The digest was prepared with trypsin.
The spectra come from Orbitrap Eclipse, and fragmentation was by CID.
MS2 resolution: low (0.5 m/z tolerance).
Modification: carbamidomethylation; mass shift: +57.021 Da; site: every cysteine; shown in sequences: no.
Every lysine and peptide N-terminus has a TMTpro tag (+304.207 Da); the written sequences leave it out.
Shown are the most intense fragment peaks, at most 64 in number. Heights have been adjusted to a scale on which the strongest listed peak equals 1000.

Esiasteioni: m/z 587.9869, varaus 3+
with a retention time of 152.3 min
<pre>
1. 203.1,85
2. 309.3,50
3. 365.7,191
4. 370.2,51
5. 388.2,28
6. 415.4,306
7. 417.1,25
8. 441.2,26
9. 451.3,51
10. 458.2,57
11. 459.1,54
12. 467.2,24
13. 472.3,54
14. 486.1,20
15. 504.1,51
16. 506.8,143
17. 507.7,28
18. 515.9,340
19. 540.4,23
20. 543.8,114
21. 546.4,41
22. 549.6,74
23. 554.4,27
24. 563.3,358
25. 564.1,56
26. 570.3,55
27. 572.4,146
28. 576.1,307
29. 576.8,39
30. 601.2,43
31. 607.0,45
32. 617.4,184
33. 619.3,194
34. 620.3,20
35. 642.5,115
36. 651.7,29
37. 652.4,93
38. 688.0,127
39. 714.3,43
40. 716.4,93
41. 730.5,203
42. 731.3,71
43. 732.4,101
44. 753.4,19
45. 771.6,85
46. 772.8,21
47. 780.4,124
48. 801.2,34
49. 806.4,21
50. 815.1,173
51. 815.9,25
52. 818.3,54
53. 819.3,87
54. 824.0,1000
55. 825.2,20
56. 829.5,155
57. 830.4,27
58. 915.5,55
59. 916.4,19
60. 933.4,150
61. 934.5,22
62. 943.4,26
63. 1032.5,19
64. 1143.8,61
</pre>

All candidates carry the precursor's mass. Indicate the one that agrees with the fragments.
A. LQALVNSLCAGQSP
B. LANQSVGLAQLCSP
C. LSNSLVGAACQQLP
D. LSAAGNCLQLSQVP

A; LQALVNSLCAGQSP. For the b and y ions, the match counts are 14 for A, 3 for B, 5 for C and 2 for D.

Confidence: firm, 99%
Peak identities:
m/z 203.1: y2
m/z 365.7: b4(2+)
m/z 370.2: y4-H2O
m/z 388.2: y4
m/z 415.4: b5(2+)
m/z 441.2: y5-H2O
m/z 506.8: b7-H2O(2+)
m/z 515.9: b7(2+)
m/z 546.4: b2
m/z 563.3: b8-H2O(2+)
m/z 572.4: b8(2+)
m/z 601.2: y6-H2O
m/z 617.4: b3
m/z 619.3: y6
m/z 620.3: y6+i
m/z 652.4: b9(2+)
m/z 688.0: b10(2+)
m/z 714.3: y7-H2O
m/z 716.4: b11(2+)
m/z 730.5: b4
m/z 731.3: b4+i
m/z 732.4: y7
m/z 771.6: b12-H2O(2+)
m/z 780.4: b12(2+)
m/z 815.1: b13-H2O(2+)
m/z 819.3: y8
m/z 824.0: b13(2+)
m/z 829.5: b5
m/z 830.4: b5+i
m/z 933.4: y9
m/z 934.5: y9+i
m/z 943.4: b6
m/z 1032.5: y10
m/z 1143.8: b8